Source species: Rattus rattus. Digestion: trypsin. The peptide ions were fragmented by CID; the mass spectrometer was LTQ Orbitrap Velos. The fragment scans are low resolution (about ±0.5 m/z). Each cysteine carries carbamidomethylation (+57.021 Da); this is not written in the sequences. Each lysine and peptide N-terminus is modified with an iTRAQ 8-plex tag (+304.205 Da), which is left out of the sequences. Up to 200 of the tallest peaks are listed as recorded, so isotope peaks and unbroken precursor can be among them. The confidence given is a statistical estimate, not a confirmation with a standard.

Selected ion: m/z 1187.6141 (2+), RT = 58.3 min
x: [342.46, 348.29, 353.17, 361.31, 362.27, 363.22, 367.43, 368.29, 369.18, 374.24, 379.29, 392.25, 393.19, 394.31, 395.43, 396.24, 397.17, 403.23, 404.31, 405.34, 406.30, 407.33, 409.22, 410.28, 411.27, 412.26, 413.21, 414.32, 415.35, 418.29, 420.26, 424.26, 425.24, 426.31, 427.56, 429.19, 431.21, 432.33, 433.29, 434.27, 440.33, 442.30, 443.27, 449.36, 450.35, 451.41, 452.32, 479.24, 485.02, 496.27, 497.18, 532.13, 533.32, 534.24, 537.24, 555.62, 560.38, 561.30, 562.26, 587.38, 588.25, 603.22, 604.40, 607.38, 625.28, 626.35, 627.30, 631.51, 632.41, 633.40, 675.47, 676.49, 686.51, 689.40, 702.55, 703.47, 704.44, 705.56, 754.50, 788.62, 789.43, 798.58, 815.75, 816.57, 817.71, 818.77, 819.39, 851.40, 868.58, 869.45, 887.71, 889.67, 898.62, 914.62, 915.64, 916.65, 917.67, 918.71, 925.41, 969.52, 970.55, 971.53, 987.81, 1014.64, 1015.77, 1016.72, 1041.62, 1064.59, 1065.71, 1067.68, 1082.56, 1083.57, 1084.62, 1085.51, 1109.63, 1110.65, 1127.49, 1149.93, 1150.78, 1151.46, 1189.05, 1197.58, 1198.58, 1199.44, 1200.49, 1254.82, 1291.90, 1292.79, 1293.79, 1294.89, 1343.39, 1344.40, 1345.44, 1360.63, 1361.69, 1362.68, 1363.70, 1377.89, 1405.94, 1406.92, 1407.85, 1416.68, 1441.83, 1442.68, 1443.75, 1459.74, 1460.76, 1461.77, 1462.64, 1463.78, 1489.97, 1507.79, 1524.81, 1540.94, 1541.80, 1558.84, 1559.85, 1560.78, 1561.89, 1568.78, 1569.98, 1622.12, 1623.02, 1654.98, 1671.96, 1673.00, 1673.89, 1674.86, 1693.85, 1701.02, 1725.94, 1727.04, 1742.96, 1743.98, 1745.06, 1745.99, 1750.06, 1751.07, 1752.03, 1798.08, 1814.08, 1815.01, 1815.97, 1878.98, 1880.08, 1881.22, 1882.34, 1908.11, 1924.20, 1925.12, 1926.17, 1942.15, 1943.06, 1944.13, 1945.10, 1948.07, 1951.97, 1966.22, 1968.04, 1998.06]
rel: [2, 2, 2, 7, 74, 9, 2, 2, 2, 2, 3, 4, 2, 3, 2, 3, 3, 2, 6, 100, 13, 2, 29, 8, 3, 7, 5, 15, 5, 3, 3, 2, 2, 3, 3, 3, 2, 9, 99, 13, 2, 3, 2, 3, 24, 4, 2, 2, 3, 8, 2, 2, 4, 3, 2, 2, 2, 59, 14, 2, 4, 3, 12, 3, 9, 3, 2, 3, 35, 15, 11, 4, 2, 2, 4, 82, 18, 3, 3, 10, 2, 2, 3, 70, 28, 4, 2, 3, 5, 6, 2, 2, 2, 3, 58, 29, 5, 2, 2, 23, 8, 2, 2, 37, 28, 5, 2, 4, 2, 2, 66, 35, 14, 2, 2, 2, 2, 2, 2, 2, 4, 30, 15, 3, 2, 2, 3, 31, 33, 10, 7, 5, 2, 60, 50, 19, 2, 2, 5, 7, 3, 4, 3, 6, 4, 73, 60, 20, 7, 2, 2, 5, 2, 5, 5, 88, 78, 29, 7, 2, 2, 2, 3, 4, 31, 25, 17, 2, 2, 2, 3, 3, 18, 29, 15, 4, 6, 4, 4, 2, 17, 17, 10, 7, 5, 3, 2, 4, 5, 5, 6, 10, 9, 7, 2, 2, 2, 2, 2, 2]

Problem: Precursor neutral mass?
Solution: 2373.214 Da, from (m/z − 1.00728) × 2.

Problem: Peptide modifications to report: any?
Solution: None.

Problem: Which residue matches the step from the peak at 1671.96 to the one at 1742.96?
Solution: The spacing comes out at 71.00. That corresponds to alanine (A), residue mass 71.04.

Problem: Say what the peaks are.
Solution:
362.27: b(1)
363.22: b(1) M+1
392.25: y(3)-NH3
405.34: a(2)
409.22: y(3)
410.28: y(3) M+1
433.29: b(2)
434.27: b(2) M+1
496.27: y(4)
497.18: y(4) M+1
561.30: b(3)
562.26: b(3) M+1
604.40: a(4)
607.38: y(5)-H2O
625.28: y(5)
626.35: y(5) M+1
632.41: b(4)
633.40: b(4) M+1
675.47: a(5)
703.47: b(5)
704.44: b(5) M+1
754.50: y(6)
788.62: a(6)
798.58: b(6)-H2O
816.57: b(6)
817.71: b(6) M+1
851.40: y(7)-NH3
898.62: b(7)-NH3
915.64: b(7)
916.65: b(7) M+1
969.52: y(8)
970.55: y(8) M+1
1014.64: b(8)
1015.77: b(8) M+1
1064.59: y(9)-H2O
1065.71: y(9)-H2O M+1
1082.56: y(9)
1083.57: y(9) M+1
1197.58: y(10)
1198.58: y(10) M+1
1292.79: b(10)
1360.63: y(11)
1361.69: y(11) M+1
1405.94: b(11)
1442.68: y(12)-NH3
1443.75: y(12)-NH3 M+1
1459.74: y(12)
1460.76: y(12) M+1
1558.84: y(13)
1559.85: y(13) M+1
1671.96: y(14)
1673.00: y(14) M+1
1725.94: y(15)-NH3
1727.04: y(15)-NH3 M+1
1742.96: y(15)
1750.06: b(14)
1751.07: b(14) M+1
1814.08: y(16)
1815.01: y(16) M+1
1878.98: b(15)
1880.08: b(15) M+1
1942.15: y(17)
1943.06: y(17) M+1

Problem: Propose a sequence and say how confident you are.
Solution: GAQAAIVVYDITNEESFSR
Est. probability: 99%